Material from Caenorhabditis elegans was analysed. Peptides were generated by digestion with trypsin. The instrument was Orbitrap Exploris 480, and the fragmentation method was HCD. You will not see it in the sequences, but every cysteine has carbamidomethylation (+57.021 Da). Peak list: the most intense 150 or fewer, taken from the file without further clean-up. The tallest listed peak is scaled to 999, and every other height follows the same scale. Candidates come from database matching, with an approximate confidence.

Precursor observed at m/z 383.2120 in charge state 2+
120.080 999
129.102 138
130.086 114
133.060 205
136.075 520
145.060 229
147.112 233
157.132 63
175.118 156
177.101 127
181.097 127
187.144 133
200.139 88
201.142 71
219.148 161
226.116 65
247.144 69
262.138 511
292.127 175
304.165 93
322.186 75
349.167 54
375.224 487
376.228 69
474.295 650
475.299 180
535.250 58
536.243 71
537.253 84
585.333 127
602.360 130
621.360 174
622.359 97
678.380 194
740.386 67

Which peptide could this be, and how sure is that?
SGFVIDK (99%)

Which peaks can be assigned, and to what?
imm. F (120.080); y(4) (474.295); y(2) (262.138); y(3) (375.224); y(1) (147.112); b(2) (145.060); y(6) (678.380); y(4) 13C (475.299); b(3) (292.127); y(5) (621.360); FV-28 internal (219.148); y(1)-18 (129.102); y(1)-17 (130.086); y(5) 13C (622.359); GFV internal (304.165); FV internal (247.144); y(3) 13C (376.228)

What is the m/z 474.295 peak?
mz=474.295; ion=y(4); description=the last 4 residues (VIDK), charge 1+

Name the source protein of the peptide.
PHD-type domain-containing protein (phf-30, O17006), residues 110 to 116.